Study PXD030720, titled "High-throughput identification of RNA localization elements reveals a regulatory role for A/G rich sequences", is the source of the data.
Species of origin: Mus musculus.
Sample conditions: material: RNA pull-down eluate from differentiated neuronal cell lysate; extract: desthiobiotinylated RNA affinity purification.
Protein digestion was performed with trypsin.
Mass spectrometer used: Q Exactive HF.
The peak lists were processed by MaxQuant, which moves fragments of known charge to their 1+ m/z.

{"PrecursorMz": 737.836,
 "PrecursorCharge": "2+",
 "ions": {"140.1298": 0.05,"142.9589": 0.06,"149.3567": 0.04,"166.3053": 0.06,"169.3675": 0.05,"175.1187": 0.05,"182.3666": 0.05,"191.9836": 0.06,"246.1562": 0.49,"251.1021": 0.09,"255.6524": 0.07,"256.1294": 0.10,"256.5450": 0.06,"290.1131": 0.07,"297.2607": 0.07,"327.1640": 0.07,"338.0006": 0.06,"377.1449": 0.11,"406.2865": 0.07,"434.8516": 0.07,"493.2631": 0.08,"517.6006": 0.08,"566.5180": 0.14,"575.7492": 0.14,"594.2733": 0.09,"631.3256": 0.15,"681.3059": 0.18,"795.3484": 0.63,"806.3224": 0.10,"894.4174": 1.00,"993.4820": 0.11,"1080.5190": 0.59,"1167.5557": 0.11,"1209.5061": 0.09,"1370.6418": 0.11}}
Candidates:
1) GSYSSVVNSSGSDTK (prob. 0.99)
Formula: C59H95N17O27; Calculated monoisotopic mass: 1473.6583 Da; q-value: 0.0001; Neutral mass: 1473.657 Da
Identified fragments:
m/z 594.2733: y6
m/z 681.3059: y7
m/z 795.3484: y8
m/z 894.4174: y9
m/z 993.4820: y10
m/z 1080.5190: y11
m/z 1167.5557: y12
m/z 290.1131: b3-H2O
m/z 377.1449: b4-H2O
m/z 1209.5061: b13-H2O
m/z 251.1021: int SY